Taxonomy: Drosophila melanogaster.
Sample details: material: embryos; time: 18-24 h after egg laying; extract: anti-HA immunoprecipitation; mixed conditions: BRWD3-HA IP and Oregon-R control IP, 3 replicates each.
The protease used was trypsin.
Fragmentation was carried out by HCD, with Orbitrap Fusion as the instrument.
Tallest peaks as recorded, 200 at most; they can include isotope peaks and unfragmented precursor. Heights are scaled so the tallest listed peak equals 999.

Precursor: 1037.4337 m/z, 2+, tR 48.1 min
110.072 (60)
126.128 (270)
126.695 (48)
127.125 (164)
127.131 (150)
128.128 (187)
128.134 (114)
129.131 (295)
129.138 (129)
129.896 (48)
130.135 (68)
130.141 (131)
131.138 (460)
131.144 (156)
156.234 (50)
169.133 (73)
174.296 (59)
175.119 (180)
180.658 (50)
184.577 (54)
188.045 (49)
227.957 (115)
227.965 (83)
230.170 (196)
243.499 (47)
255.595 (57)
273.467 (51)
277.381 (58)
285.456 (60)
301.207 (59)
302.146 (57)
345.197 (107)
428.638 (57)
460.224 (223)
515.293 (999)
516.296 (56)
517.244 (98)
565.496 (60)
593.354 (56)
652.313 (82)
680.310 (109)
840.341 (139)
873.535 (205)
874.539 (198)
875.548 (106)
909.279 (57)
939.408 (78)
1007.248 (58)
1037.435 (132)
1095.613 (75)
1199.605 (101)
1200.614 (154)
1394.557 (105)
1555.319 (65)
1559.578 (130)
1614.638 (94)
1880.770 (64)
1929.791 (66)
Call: [TMT6plex]-DDGYC[Carbamidomethyl]VNC[Carbamidomethyl]AC[Carbamidomethyl]DPVGSR
Confidence: confident, 99%
Modifications: a TMT 6/10/11-plex tag on the N-terminus, carbamidomethylation on C5, carbamidomethylation on C8 and carbamidomethylation on C10
Elemental formula: C79[13C]4H129N24[15N]O31S3
Calculated mass: 2072.8553 Da
Intensity explained: 68%
Bond coverage: 8 of 15
Protein's organism: Drosophila melanogaster
Order not shown by the fragments: N7-D11, P12-S15
Fragment ions:
  126.128 reporter ion
  127.125 reporter ion
  127.131 reporter ion
  128.128 reporter ion
  128.134 reporter ion
  129.131 reporter ion
  129.138 reporter ion
  130.135 reporter ion
  130.141 reporter ion
  131.138 reporter ion
  131.144 reporter ion
  175.119 y1
  230.170 whole tag
  302.146 y3-NH3
  345.197 b1
  460.224 b2
  515.293 y5
  516.296 y5 M+1
  517.244 b3
  652.313 a4
  680.310 b4
  840.341 b5
  939.408 b6
  1037.435 parent²⁺
  1394.557 y12
  1559.578 b11
  1614.638 y14